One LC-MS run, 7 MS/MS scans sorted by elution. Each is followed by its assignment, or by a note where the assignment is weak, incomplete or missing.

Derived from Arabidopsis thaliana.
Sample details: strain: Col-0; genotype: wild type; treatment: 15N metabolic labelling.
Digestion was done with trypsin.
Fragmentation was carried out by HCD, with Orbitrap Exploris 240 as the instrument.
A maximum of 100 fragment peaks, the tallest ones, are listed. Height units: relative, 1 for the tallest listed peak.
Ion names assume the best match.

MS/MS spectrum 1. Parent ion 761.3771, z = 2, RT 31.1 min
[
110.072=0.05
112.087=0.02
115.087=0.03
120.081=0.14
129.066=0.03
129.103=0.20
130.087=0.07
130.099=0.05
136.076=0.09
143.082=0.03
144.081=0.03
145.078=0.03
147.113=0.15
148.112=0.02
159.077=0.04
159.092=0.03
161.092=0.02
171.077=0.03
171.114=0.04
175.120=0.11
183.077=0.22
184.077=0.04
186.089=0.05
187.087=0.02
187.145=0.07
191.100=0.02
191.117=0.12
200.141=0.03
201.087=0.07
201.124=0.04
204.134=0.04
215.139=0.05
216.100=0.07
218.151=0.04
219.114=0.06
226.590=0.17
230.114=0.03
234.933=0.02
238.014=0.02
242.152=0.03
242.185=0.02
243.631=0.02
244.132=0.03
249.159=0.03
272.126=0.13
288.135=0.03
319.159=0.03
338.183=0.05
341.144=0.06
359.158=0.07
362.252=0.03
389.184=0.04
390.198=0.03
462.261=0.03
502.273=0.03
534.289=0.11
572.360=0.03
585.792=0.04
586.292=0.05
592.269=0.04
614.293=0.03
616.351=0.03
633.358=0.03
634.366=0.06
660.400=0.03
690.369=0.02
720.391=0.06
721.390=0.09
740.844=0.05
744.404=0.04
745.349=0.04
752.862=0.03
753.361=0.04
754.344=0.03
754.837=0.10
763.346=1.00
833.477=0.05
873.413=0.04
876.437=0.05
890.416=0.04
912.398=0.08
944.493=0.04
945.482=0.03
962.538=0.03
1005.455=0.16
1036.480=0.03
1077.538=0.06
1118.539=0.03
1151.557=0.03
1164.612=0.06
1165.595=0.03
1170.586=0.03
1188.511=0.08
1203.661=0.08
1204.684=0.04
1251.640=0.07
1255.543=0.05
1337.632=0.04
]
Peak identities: y1-H2O at 129.10; y1-NH3 at 130.09; y1 at 147.11; y2 at 204.13; b2 at 242.15; y3 at 319.16; b3 at 389.18; b4 at 502.27; y5 at 592.27; y7-NH3 at 745.35; p-NH3++ at 752.86; p-NH3++ M+1 at 753.36; y8 at 876.44
Candidate: LQM[Oxidation]ISGNGLLC[Carbamidomethyl]DGK [70%] or something unlisted [30%]

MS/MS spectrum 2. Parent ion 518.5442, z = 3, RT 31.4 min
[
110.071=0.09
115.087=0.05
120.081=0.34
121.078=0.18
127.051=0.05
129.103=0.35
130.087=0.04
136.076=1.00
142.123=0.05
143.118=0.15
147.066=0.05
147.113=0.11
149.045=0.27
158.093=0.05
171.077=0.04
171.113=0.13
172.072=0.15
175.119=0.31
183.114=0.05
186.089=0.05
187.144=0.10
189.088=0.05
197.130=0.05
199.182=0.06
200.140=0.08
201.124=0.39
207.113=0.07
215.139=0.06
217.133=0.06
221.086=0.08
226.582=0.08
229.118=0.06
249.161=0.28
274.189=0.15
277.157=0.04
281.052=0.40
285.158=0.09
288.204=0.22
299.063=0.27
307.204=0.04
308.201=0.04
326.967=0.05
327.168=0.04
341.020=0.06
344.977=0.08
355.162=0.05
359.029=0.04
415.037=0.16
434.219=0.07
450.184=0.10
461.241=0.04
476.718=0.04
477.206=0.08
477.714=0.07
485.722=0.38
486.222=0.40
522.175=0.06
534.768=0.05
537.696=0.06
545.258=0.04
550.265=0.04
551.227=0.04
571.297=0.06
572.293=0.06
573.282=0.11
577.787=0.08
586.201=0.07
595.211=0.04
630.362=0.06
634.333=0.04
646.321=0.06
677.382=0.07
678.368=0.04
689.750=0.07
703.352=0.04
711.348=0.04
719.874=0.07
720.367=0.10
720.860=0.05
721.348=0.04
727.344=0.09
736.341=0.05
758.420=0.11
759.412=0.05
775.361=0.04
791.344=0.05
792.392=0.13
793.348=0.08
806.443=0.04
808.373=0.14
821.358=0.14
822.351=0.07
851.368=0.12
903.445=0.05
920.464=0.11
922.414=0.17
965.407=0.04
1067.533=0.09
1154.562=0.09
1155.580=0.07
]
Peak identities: -
Candidate: unknown

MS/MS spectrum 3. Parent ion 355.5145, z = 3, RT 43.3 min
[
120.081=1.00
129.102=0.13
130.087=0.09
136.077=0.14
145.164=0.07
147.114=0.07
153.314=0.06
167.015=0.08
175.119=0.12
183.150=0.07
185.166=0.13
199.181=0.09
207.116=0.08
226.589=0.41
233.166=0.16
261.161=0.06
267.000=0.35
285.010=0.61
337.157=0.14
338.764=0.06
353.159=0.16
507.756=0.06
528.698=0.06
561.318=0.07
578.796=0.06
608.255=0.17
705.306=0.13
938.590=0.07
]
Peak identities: -
Candidate: unknown

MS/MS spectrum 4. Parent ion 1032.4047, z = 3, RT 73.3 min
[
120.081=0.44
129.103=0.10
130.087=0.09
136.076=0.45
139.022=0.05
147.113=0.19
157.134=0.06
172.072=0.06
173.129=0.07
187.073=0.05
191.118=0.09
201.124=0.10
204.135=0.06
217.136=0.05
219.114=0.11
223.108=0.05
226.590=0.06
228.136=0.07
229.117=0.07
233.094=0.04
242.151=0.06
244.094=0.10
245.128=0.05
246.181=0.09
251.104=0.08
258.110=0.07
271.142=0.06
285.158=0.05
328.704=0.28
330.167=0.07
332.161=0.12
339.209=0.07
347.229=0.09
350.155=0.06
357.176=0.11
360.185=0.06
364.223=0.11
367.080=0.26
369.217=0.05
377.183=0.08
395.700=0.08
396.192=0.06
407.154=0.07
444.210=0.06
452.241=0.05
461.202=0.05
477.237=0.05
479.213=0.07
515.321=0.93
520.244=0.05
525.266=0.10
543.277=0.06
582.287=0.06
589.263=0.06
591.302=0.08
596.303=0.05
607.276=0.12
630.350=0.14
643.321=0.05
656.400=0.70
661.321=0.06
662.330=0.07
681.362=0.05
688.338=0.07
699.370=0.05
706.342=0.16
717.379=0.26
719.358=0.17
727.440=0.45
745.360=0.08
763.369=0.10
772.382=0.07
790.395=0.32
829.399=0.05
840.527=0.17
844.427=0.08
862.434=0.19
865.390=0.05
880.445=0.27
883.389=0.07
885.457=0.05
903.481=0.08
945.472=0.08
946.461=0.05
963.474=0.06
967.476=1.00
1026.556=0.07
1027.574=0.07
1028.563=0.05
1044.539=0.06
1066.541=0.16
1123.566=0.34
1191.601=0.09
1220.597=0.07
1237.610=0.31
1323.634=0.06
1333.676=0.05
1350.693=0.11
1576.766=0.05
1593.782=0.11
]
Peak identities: -
Candidate: no confident match
A peptide near this m/z would explain some peaks: YSVEQVGVTVEFYGGELNGVSYSDPATVK, 3+, precursor 1032.17. Ions: y1 at 147.11; y2 at 246.18; b2 at 251.10; y3 at 347.23; b4 at 479.21; y5 at 515.32; b5 at 607.28; y6 at 630.35; b6 at 706.34; y7 at 717.38; b8 at 862.43; y8 at 880.45; b9 at 963.47; y9 at 967.48; y10 at 1066.54; y11 at 1123.57; y12 at 1237.61; y13 at 1350.69; y16 at 1593.78

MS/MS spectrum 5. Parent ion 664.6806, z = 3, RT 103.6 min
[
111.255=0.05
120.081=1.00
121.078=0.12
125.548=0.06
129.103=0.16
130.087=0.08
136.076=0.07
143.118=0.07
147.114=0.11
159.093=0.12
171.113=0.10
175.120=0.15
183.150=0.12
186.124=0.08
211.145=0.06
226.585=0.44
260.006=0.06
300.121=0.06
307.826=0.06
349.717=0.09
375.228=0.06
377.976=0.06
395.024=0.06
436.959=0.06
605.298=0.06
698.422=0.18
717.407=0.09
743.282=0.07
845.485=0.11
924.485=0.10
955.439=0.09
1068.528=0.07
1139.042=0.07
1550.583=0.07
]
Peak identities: -
Candidate: not identified

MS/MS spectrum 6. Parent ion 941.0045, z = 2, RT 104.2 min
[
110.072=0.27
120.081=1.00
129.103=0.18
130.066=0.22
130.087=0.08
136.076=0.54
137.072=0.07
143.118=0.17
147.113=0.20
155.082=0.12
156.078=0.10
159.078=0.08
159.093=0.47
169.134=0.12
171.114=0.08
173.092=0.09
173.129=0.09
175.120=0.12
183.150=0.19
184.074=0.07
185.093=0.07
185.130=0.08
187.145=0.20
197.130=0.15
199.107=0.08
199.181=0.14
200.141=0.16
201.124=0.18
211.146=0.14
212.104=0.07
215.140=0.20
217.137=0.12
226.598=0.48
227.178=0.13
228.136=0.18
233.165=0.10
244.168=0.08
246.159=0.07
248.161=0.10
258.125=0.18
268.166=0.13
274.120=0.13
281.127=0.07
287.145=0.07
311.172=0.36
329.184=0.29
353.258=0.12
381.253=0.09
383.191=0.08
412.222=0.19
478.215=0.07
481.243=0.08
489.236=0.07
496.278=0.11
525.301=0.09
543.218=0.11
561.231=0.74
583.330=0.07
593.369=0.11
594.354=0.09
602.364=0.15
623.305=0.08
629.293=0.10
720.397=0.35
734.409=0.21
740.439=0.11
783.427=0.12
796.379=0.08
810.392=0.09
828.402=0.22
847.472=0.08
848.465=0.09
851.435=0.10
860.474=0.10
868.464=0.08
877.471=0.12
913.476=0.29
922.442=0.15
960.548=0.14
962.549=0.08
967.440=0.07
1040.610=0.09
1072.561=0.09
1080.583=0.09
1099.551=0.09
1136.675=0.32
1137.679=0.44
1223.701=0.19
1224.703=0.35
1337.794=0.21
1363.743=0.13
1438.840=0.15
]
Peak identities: -
Candidate: unassigned

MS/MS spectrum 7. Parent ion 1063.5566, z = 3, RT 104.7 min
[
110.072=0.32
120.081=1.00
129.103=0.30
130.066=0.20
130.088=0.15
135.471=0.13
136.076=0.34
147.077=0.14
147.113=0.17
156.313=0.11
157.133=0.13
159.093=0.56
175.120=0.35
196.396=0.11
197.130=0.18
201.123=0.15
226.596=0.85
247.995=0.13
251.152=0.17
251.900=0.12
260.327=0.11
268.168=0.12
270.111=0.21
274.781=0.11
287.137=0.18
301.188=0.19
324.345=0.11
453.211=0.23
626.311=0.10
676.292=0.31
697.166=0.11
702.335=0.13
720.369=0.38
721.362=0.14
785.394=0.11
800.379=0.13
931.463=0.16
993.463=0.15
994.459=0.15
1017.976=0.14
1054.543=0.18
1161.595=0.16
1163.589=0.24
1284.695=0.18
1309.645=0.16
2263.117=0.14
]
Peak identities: -
Candidate: no reliable match